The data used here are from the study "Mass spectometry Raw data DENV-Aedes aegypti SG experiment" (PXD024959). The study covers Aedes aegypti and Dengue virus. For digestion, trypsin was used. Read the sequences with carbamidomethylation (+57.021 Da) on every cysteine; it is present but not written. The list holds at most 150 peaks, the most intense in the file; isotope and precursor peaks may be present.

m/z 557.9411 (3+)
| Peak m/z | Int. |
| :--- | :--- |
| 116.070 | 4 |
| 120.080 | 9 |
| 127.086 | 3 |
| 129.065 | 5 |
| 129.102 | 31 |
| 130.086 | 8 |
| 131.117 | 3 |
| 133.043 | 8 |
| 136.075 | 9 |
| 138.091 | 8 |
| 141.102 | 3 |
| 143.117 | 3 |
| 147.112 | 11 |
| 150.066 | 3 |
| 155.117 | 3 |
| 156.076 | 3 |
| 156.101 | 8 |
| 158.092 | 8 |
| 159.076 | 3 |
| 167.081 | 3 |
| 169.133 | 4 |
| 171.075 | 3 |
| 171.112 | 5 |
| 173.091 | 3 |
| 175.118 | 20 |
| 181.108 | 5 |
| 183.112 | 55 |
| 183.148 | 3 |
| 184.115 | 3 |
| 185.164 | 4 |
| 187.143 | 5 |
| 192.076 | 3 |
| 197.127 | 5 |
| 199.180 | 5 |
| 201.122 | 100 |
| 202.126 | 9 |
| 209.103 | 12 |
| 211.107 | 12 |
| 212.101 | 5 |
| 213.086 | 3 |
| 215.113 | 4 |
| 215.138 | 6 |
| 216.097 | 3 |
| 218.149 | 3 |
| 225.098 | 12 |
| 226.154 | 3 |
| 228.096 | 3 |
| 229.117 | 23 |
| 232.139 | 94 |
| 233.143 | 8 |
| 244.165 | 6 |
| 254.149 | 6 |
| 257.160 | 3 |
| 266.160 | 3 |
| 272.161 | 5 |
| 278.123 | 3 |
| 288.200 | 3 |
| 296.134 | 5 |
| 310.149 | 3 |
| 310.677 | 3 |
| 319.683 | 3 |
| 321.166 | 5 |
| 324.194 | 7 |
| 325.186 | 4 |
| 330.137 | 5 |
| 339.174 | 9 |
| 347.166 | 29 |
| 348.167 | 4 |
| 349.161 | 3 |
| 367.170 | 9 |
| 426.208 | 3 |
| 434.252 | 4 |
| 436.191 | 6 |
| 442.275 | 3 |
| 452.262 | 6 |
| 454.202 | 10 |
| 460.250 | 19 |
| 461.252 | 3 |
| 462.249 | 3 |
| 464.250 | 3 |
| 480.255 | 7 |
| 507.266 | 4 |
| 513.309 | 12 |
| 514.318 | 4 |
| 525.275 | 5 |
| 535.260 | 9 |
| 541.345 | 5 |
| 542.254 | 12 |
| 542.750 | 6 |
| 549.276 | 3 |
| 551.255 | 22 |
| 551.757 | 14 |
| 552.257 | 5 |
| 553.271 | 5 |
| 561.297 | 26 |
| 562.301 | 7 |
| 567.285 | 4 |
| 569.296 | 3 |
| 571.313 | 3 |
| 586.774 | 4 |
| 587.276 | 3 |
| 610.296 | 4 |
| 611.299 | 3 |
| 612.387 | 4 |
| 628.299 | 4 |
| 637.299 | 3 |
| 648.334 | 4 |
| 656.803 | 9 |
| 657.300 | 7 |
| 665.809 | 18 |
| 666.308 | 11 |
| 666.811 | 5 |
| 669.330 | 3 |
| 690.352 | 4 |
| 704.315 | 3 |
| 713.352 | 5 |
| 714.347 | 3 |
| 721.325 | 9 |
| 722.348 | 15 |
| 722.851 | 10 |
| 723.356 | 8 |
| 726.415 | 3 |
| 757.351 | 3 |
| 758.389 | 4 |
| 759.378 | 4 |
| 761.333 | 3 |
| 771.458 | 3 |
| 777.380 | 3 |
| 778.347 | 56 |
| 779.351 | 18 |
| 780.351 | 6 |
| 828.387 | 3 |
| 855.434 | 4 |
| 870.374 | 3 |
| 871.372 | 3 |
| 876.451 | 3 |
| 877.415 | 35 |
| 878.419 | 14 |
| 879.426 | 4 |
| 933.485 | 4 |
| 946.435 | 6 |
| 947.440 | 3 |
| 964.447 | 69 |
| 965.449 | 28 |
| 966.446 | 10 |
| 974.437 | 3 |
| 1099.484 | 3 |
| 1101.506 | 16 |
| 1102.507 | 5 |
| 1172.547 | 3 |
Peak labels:
ion	m/z
imm. C(cam)	133.043
int(LG-CO)	143.117
y1-NH3	158.092
int(GT)	159.076
int(LG)	171.112
int(TA)	173.091
y1	175.118
int(AH-CO)	181.108
int(TI-CO)	187.143
int(TI-H2O)	197.127
a2	201.122
a2 isotope	202.126
int(AH)	209.103
b2-H2O	211.107
y2-NH3	215.113
int(TI)	215.138
int(HS)	225.098
b2	229.117
y2	232.139
y2 isotope	233.143
int(LGT-H2O)	254.149
int(LGT)	272.161
int(AHS-H2O)	278.123
int(AHS)	296.134
int(TAH)	310.149
b3-H2O	324.194
y3-NH3	330.137
y3	347.166
y3 isotope	348.167
int(GTAH)	367.170
y4	460.250
y4 isotope	461.252
y10-H2O++	542.254
y10-H2O++ isotope	542.750
y10++	551.255
y10++ isotope	551.757
y10++ 2nd isotope	552.257
y5	561.297
y5 isotope	562.301
y11++	586.774
y11++ isotope	587.276
y12-H2O++	628.299
y12++	637.299
y13-H2O++	656.803
y13-H2O++ isotope	657.300
y13++	665.809
y13++ isotope	666.308
y13++ 2nd isotope	666.811
b7-H2O	690.352
y14-H2O++	713.352
y6	721.325
y14++	722.348
y14++ isotope	722.851
y14++ 2nd isotope	723.356
b8-H2O	777.380
y7	778.347
y7 isotope	779.351
y7 2nd isotope	780.351
b9-H2O	876.451
y8	877.415
y8 isotope	878.419
y8 2nd isotope	879.426
y9-H2O	946.435
y9-H2O isotope	947.440
y9	964.447
y9 isotope	965.449
y9 2nd isotope	966.446
y10	1101.506
y10 isotope	1102.507
y11	1172.547
Call: EVLGTAHSVGCTIDGR, probability 0.99
PTMs: only the fixed ones | Monoisotopic mass: 1670.8046 Da | Mass error: -1.9 ppm | Share of listed intensity explained: 69% | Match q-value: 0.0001 | Protein: Large ribosomal subunit protein uL11 (AaeL_AAEL014562, Q1DH64)